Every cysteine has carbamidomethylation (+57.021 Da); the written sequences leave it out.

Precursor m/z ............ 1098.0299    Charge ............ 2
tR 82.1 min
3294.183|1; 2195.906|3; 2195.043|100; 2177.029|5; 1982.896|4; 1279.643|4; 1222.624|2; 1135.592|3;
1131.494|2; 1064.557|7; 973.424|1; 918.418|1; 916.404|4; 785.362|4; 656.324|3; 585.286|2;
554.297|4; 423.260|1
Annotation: y(3) = 423.260, y(4) = 554.297, b(6) = 585.286, b(7) = 656.324, b(8) = 785.362, b(9) = 916.404, b(10) = 973.424, y(8) = 1064.557, b(12) = 1131.494, y(9) = 1135.592, y(10) = 1222.624, y(11) = 1279.643, y(18) = 1982.896, precursor = 2195.043
Best candidate: IVGGEEAEMGSAPWQVMLYK, probability 99%
Precursor error: +0.6 ppm | Share of listed intensity explained: 93% | Cleavages seen: 10 of 19 | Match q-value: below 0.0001 | Observed mass: 2194.045 Da

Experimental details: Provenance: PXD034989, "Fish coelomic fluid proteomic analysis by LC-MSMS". Proteins were proteolysed with trypsin. Run on timsTOF Pro.